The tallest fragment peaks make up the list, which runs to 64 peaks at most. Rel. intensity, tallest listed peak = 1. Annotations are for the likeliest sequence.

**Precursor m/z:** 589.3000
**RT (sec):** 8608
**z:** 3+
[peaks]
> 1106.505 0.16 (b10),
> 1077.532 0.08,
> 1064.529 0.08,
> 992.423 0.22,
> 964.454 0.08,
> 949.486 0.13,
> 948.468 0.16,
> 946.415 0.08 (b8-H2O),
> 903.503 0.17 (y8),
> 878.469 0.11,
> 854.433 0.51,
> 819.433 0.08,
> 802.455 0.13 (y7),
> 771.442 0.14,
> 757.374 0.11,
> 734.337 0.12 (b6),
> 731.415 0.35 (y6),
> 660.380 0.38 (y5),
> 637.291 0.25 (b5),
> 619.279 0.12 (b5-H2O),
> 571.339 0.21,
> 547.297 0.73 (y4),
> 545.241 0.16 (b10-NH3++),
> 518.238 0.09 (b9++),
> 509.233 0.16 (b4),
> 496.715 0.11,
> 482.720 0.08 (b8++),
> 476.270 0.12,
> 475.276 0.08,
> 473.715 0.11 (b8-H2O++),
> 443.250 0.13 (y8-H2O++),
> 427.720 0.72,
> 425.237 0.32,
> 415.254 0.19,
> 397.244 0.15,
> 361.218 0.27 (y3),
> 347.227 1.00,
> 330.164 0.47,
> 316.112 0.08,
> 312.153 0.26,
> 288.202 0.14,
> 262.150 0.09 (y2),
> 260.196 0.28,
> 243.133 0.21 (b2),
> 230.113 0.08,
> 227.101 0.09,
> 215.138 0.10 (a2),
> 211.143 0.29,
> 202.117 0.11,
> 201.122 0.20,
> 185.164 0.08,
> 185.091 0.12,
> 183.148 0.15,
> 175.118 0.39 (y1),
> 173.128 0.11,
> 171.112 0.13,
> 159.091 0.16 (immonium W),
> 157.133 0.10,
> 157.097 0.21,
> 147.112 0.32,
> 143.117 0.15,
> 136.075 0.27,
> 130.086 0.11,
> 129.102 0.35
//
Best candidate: EIHEQPETAALWVSR (prob. 0.99)
Molecular formula: C78H120N22O25
Bonds covered: 12 of 14
Observed mass: 1764.878 Da
Order not shown by the fragments: E1-I2, H3-E4

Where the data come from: The sample: organism: Synechococcus; treatment: cyanophage infection. The digestion used trypsin. Measured on Q Exactive (HCD).